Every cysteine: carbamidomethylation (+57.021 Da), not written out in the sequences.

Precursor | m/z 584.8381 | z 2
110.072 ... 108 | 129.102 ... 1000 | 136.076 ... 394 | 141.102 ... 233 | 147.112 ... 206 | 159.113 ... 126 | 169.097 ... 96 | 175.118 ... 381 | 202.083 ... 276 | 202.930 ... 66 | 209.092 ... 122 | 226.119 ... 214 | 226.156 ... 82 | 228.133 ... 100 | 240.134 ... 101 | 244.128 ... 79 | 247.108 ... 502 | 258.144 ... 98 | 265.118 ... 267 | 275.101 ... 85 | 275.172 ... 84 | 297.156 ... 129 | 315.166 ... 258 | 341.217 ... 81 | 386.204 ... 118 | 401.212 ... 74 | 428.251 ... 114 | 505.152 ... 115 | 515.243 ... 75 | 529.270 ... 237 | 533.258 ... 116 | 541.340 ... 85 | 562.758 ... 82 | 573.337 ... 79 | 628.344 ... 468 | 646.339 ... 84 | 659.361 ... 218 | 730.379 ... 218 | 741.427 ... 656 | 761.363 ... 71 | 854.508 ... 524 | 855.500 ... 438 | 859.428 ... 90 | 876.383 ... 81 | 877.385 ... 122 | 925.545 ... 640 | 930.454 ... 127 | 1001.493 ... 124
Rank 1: DKAIIVQPER
Certainty: 99%
PTMs: none
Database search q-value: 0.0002
Residues the ladder does not order: D1-K2, P8-E9
Identified fragments:
175.118: y1
226.119: b2-H2O
244.128: b2
297.156: b3-H2O
315.166: b3
341.217: int IVQ
401.212: y3
428.251: b4
529.270: y4
541.340: b5
628.344: y5
741.427: y6
854.508: y7
925.545: y8

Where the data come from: Digest: trypsin. Data acquired on Q Exactive.